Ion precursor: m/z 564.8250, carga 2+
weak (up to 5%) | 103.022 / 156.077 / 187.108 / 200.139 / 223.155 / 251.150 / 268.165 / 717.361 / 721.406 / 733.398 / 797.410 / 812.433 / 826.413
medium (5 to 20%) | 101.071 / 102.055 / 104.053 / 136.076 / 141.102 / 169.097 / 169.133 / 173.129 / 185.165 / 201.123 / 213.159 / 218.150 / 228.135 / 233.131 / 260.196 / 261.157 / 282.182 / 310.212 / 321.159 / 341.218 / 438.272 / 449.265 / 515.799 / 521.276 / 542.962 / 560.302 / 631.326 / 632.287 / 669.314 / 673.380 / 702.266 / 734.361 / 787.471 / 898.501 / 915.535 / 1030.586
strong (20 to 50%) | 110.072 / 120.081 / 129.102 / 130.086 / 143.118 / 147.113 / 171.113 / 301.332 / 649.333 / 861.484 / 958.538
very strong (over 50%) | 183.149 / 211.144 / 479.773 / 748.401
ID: VAPLVQSLCAK [99%]
Mods: none; Elemental formula: C50H89N13O14S; Precursor error: -1.6 ppm; Cleavages seen: 8 of 10; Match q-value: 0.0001; Protein match: Acyl-CoA (8-3)-desaturase (Fads1, Q920L1); Protein positions: 402-412; Taxon: Mus musculus; Measured neutral mass: 1127.635 Da; Order not fixed by the main ion series: V1-A2, S7-L8
Peak labels: Imm-Q 101.071, y1-H2O 129.102, y1-NH3 130.086, AP-CO internal 141.102, a2 143.118, y1 147.113, AP internal 169.097, b2 171.113, PL-CO internal 183.149, LV-CO internal 185.165, y2-H2O 200.139, y2-NH3 201.123, PL internal 211.144, LV internal 213.159, y2 218.150, VQ internal 228.135, b3 268.165, APL internal 282.182, PLV internal 310.212, y3 321.159, LVQ internal 341.218, PLVQ internal 438.272, y9 2+ 479.773, y5 521.276, y6-H2O 631.326, y6 649.333, y7 748.401, y8 861.484, y9 958.538

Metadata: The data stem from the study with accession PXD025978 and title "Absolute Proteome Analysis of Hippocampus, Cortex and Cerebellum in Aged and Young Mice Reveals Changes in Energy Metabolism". The material is from Mus musculus. Recorded for this sample: strain: C57BL/10J; extract: SDS lysate, MED FASP LysC and trypsin digest. Protease: trypsin. MS2 spectra: HCD, acquired on Q Exactive HF.